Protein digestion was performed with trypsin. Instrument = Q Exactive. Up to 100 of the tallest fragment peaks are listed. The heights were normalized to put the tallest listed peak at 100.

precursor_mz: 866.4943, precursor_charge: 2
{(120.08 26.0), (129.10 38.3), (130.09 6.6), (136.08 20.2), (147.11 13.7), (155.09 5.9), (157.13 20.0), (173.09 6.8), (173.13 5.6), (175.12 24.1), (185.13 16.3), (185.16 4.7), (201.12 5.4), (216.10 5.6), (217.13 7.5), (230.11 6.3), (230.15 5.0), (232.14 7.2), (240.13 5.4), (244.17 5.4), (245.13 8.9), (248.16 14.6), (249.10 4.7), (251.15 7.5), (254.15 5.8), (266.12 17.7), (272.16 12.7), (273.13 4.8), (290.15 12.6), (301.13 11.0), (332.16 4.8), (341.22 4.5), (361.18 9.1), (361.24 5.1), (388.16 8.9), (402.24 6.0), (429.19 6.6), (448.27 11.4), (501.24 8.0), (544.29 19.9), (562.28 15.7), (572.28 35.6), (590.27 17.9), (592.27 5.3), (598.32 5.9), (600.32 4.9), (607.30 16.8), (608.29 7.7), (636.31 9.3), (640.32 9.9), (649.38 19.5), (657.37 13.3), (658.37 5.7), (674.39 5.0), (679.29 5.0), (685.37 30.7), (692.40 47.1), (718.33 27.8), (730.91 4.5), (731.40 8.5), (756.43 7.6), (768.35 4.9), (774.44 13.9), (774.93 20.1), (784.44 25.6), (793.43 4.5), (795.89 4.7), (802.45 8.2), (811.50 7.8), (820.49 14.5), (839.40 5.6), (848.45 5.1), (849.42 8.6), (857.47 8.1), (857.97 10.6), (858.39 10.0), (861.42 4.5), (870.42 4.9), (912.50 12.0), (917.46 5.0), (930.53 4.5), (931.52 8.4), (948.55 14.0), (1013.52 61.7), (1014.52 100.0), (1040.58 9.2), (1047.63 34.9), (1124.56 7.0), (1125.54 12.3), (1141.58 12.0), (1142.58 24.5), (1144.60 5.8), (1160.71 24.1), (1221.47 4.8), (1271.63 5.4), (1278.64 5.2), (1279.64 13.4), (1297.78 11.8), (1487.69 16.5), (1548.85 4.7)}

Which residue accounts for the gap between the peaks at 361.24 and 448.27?
The difference is 87.03, which corresponds to serine (S), residue mass 87.03.

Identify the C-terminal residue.
Lysine (K)

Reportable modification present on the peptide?
Modifications to report: none.

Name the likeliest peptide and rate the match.
AISYHLVQKPFSLTK (prob. 99%)

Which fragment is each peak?
120.08	immonium F
129.10	y1-H2O
130.09	y1-NH3
136.08	immonium Y
147.11	y1
157.13	a2
185.13	b2
230.15	y2-H2O
244.17	a3
248.16	y2
254.15	b3-H2O
272.16	b3
332.16	int(PFS)
341.22	int(LVQ)
361.24	y3
388.16	int(SYH)
402.24	y7-NH3²⁺
448.27	y4
501.24	int(ISYH)
544.29	a5
572.28	b5
649.38	y11²⁺
657.37	a6
674.39	y6-H2O
685.37	b6
692.40	y6
730.91	y12²⁺
774.44	y13²⁺
784.44	b7
793.43	b14²⁺
820.49	y7
857.47	precursor-H2O²⁺
857.97	precursor-NH3²⁺
912.50	b8
930.53	y8-H2O
931.52	y8-NH3
948.55	y8
1040.58	b9
1047.63	y9
1160.71	y10
1297.78	y11

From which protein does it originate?
FAST kinase domain-containing protein 4 (TBRG4, Q969Z0, Homo sapiens), residues 278 to 292.

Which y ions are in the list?
y1, y2, y3, y4, y6, y7, y8, y9, y10, y11, y12 and y13.

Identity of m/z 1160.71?
For m/z 1160.71, the assignment is y10: the last 10 residues (LVQKPFSLTK), charge 1+.

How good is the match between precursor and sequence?
Error +1.2 ppm vs. calculated m/z 866.4932.